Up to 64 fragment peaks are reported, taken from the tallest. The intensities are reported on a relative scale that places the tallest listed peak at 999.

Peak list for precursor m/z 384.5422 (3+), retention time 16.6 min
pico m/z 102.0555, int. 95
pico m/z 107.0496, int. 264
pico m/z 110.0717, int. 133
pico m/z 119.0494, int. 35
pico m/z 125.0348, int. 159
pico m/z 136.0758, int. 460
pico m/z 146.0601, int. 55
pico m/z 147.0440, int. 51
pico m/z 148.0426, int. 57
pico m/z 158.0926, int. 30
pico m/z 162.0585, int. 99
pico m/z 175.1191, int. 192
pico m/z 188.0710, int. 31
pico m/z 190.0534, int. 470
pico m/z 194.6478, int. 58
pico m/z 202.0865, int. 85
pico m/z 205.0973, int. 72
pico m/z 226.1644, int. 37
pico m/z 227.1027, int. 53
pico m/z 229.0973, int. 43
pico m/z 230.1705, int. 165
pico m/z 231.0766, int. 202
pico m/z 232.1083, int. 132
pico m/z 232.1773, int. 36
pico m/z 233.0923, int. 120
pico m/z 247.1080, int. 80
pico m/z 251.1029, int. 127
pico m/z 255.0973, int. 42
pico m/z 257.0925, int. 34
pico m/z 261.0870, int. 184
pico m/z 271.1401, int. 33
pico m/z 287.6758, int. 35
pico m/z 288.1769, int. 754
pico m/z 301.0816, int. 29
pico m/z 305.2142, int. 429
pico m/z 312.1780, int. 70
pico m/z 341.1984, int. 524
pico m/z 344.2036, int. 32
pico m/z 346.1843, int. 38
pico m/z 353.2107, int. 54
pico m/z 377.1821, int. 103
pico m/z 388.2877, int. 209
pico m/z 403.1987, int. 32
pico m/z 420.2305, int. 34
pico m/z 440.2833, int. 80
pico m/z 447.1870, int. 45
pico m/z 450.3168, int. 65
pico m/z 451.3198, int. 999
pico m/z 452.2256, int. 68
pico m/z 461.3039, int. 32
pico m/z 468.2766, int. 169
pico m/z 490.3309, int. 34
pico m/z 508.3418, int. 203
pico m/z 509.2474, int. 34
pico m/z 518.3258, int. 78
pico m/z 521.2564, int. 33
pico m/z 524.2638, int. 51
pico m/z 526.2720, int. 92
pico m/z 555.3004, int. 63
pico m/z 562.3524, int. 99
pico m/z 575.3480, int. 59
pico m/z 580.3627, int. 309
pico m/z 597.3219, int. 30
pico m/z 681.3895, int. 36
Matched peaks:
  175.12 y1
  312.18 y2
  555.30 y5
  468.28 b1
  597.32 b2
  158.09 y1-NH3
  440.28 a1
  102.06 Imm-E
  110.07 Imm-H
  136.08 Imm-Y
  305.21 tag ion
Suggested sequence: (tmtpro)-YESGVHR
How sure: 0.90
Modified residues: a TMTpro tag on the N-terminus | Calculated mass: 1150.6056 Da | Precursor mass error: -0.7 ppm | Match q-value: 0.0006

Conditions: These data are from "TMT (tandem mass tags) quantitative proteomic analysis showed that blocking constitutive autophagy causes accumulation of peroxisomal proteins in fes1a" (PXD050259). The sample analysed here came from Arabidopsis thaliana. Protease for the digest: trypsin. The measurements used Q Exactive HF as the mass spectrometer and HCD for fragmentation.